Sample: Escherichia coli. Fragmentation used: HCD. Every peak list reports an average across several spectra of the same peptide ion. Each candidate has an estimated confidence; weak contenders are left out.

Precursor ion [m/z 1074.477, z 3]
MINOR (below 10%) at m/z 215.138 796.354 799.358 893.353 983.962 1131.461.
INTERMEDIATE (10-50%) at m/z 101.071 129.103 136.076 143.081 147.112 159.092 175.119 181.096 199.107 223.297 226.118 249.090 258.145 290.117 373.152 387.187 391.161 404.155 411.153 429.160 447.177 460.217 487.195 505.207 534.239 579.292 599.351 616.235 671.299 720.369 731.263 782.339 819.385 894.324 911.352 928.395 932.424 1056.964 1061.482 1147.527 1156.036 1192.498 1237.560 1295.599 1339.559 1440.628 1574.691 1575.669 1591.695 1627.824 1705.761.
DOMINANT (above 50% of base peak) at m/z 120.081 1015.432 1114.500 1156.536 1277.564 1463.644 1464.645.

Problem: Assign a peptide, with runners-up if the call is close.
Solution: {"AAM(ox)TNQDYPTFNFLQWYVSEQHEEEK": "99%"}

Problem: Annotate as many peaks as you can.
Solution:
1015.432	y(8)
120.081	Imm-F
1277.564	y(10)
1156.536	y(18)^2 M+1
1114.500	y(9)
1463.644	y(11)
1464.645	b(24)-H2O^2
290.117	b(3)
136.076	Imm-Y
1156.036	y(18)^2
671.299	y(5)
101.071	Imm-Q
460.217	int. PTFN
159.092	Imm-W
1237.560	y(19)^2
534.239	y(4)
147.112	y(1)
1574.691	y(12)-NH3
1591.695	y(12)
129.103	y(1)-H2O
1147.527	y(18)-NH3^2
249.090	int. M(ox)T
226.118	b(3)-CH4SO
199.107	int. PT
894.324	b(8)-NH3
731.263	b(7)-NH3
911.352	b(8)
616.235	b(6)-NH3
928.395	y(7)
487.195	b(5)-H2O
387.187	y(3)-H2O
1575.669	y(25)^2
181.096	int. PT-H2O
143.081	b(2)
391.161	b(4)
258.145	y(2)-H2O
782.339	y(6)-NH3
505.207	b(5)
720.369	int. PTFNFL
373.152	b(4)-H2O
796.354	y(12)^2
799.358	y(6)
893.353	b(8)-H2O

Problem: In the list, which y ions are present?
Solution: y1, y4, y5, y6, y7, y8, y9, y10, y11, y12, y18, y19 and y25.

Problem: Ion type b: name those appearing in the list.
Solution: b2, b3, b4, b5 and b8.

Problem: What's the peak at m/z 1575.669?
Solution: Identity of m/z 1575.669: y(25)^2 - the last 25 residues (AMTNQDYPTFNFLQWYVSEQHEEEK), charge 2+.